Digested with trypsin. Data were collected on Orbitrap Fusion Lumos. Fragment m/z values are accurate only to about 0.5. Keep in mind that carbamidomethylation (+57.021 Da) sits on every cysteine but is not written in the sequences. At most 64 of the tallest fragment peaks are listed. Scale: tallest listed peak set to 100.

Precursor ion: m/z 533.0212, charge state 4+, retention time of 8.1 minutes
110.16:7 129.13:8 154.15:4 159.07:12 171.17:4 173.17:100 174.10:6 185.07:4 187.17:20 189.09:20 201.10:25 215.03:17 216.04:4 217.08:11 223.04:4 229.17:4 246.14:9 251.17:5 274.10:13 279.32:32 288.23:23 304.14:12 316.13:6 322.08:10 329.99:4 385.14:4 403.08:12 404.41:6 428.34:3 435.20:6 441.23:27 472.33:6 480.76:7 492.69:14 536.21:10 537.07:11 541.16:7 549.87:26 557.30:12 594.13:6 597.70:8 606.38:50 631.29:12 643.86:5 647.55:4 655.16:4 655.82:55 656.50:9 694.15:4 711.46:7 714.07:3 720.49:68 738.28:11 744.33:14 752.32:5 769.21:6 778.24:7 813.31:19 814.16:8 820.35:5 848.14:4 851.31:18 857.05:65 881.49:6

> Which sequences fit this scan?
SLSESWEVINSKPDERPR
Certainty: 0.99

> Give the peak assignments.
428.34 = y3, 557.30 = y4, 279.32 = y4(2+), 492.69 = y8(2+), 549.87 = y9(2+), 606.38 = y10(2+), 655.82 = y11(2+), 720.49 = y12(2+), 813.31 = y13(2+), 857.05 = y14(2+), 201.10 = b2, 288.23 = b3, 851.31 = b15(2+), 752.32 = y6-NH3, 173.17 = a2, 159.07 = imm. W

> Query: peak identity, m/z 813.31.
m/z 813.31, ion y13(2+), the last 13 residues (WEVINSKPDERPR), charge 2+.

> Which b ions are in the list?
b2, b3 and b15.

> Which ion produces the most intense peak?
Ion: a2. m/z: 173.17. Corresponds to the first 2 residues (SL), charge 1+, minus CO.